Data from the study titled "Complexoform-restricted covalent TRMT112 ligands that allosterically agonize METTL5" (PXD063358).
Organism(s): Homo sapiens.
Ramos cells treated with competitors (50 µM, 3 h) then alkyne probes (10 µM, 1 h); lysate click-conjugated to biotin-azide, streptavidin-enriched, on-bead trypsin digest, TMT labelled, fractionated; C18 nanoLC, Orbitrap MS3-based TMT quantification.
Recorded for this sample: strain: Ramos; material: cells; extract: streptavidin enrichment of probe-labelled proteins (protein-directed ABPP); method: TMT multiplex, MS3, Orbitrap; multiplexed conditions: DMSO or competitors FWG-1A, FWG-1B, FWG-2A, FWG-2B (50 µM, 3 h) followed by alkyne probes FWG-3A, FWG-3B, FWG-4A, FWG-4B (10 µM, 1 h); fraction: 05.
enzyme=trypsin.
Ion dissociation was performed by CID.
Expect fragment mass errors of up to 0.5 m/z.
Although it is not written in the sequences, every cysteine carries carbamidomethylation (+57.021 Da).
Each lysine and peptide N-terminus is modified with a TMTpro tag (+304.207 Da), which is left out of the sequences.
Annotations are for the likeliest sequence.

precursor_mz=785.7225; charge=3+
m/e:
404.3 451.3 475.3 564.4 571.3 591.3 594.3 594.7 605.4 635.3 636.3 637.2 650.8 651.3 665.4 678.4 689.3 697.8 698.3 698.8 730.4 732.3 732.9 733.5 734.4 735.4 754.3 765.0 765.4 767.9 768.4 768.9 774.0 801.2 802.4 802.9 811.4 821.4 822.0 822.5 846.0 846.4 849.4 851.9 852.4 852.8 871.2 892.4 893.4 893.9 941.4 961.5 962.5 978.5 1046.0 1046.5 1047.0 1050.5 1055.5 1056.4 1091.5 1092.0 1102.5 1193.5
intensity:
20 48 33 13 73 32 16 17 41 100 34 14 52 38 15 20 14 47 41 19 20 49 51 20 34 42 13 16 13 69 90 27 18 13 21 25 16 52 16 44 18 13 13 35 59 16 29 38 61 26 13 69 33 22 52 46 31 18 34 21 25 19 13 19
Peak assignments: 404.3 y3 +QTR | 475.3 y4 +A | 635.3 y5 +C | 734.4 y6 +V | 821.4 y7 +S | 892.4 y8 +A | 1055.5 y9 +Y | 697.8 y12++ +PEL | 591.3 b3 +SQA | 678.4 b4 +S | 735.4 b5 +G | 961.5 b7 +PE | 594.3 b9++ +PE | 650.8 b10++ +L | 732.9 b11++ +Y | 768.4 b12++ +A | 941.4 b15++ +SVC | 811.4 b13++ or y14++ | 636.3 y5 13C | 962.5 b7 13C | 1056.4 y9 13C
Ranked matches:
  SQASGPEPELYASVCAQTR, confident
Elemental formula: C93[13C]7H160N26[15N]2O35S
Error: -1.7 ppm
Matched intensity: 41%
Cleavages seen: 12 of 18
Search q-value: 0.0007
Source protein: Signaling threshold-regulating transmembrane adapter 1 (SIT1, Q9Y3P8)
Position in protein: 159-177
Taxon: Homo sapiens
Measured neutral mass: 2354.146 Da
Order not fixed by the main ion series: S1-A3, P6-E7, P8-E9, Q17-R19